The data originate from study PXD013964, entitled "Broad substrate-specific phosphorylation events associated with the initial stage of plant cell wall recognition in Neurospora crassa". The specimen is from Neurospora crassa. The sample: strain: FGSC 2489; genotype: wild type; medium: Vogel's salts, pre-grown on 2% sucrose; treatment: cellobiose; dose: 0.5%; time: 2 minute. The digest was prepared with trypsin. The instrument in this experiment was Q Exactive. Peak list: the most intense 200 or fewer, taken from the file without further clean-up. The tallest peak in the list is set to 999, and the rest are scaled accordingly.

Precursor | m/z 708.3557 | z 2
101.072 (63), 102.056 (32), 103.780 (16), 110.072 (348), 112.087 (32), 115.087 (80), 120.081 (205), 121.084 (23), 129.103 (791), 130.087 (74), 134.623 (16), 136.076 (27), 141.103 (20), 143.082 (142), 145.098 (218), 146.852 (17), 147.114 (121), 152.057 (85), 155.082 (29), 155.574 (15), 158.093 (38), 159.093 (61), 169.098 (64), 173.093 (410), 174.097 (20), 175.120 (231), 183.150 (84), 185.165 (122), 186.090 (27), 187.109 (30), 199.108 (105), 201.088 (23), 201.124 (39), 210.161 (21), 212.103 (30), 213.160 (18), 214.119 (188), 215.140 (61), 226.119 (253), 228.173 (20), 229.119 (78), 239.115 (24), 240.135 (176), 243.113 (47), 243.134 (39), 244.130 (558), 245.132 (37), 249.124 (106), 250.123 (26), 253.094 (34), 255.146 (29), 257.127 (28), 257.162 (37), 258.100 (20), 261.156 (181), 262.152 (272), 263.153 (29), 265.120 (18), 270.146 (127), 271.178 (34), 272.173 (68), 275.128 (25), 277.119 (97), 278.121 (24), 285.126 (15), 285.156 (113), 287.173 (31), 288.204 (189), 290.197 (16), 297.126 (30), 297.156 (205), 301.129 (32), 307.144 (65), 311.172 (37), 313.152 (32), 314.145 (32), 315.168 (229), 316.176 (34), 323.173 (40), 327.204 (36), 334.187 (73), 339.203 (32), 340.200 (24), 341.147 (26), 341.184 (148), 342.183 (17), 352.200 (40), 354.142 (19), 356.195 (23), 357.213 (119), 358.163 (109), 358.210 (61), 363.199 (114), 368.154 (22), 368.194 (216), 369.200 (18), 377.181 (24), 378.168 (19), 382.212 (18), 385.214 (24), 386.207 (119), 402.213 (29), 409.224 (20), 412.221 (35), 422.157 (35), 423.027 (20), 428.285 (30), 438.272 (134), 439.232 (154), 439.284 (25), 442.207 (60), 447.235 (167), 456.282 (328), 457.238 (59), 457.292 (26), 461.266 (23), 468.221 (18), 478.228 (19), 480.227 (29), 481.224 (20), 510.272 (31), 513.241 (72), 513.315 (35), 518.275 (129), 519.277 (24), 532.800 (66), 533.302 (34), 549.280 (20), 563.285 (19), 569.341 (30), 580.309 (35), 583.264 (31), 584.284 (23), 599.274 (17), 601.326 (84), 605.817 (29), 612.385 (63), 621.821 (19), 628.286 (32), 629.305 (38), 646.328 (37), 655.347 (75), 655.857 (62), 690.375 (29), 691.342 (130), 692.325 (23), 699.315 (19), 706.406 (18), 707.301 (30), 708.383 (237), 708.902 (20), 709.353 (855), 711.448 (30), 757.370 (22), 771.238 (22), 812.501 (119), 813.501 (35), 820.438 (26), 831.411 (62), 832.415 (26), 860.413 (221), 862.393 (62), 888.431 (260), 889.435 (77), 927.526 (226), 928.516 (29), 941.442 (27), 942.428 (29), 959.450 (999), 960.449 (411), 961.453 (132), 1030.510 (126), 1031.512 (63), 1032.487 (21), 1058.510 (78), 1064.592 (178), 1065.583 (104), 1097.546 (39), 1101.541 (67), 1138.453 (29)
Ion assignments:
147.114 → y1 +K
261.156 → y2 +N
447.235 → y3 +W
518.275 → y4 +A
646.328 → y5 +Q
831.411 → y7 +GQ
888.431 → y8 +G
1030.510 → y10 +AA
1101.541 → y11 +A
173.093 → b2 +TA
244.130 → b3 +A
315.168 → b4 +A
386.207 → b5 +A
457.238 → b6 +A
129.103 → y1-H2O
130.087 → y1-NH3
629.305 → y5-NH3
757.370 → y6-NH3
942.428 → y9-NH3
155.082 → b2-H2O
226.119 → b3-H2O
297.156 → b4-H2O
368.194 → b5-H2O
439.232 → b6-H2O
510.272 → b7-H2O
145.098 → a2
287.173 → a4
358.210 → a5
214.119 → int AAA
257.127 → int AAGG
285.156 → int AAAA
314.145 → int GQQ
101.072 → imm. Q
159.093 → imm. W
174.097 → b2 iso1
245.132 → b3 iso1
369.200 → b5-H2O iso1
519.277 → y4 iso1
832.415 → y7 iso1
889.435 → y8 iso1
1031.512 → y10 iso1
Best hit: TAAAAAAGGQQAWNK
Est. probability: 99%
Bonds covered: 12 of 14; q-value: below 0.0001; Protein's organism: Neurospora crassa; Neutral mass: 1414.697 Da; Residues whose order the peaks leave open: T1-A2, G9-Q10